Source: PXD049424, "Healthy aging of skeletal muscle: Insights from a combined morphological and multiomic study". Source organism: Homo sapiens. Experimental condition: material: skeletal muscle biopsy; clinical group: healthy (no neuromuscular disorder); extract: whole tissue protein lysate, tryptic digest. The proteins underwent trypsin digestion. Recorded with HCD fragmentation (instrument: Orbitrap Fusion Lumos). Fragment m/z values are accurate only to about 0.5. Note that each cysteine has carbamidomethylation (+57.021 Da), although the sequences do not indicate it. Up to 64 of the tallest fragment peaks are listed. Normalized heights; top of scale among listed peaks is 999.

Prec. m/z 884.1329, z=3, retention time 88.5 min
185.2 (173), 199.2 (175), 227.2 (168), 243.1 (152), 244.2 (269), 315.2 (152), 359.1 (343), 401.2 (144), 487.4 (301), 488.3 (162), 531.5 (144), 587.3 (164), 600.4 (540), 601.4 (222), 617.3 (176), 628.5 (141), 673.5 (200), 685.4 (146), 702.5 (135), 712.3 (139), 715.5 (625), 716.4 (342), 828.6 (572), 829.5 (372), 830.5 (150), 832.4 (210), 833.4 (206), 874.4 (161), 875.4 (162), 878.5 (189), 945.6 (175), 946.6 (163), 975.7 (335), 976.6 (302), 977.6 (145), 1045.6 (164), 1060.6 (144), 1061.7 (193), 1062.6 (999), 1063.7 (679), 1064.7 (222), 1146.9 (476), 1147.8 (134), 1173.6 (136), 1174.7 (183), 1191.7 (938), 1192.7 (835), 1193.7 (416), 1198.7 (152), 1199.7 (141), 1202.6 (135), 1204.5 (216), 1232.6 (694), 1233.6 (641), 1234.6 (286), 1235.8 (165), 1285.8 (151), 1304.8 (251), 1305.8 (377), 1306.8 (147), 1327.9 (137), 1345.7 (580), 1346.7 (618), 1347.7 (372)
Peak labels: y2-NH3 (227.2); y2 (244.2); b3 (359.1); y4 (487.4); y5 (600.4); y5 iso1 (601.4); b6 (628.5); b13 2+ (673.5); b7 (685.4); y6 (715.5); y6 iso1 (716.4); y7 (828.6); y7 iso1 (829.5); b8 (832.4); b9 (945.6); y8 (975.7); y9-NH3 (1045.6); b10 (1060.6); y9 (1062.6); y9 iso1 (1063.7); y10-H2O (1173.6); y10-NH3 (1174.7); y10 (1191.7); y10 iso1 (1192.7); b12 (1232.6); b12 iso1 (1233.6); y11 (1304.8); b13 (1345.7)
Peptide call: KTEPATGFIDGDLIESFLDISRPK picked at isotope +1
Estimated probability: 85%
Not ruled out: other, 15%
Modifications: none
Elemental formula: C119H189N29O39
Theoretical neutral mass: 2648.3697 Da
Share of listed intensity explained: 60%
Backbone bonds with an ion: 16 of 23
Source protein: DNA damage-binding protein 1 (DDB1, Q16531)
Residues: 1081-1104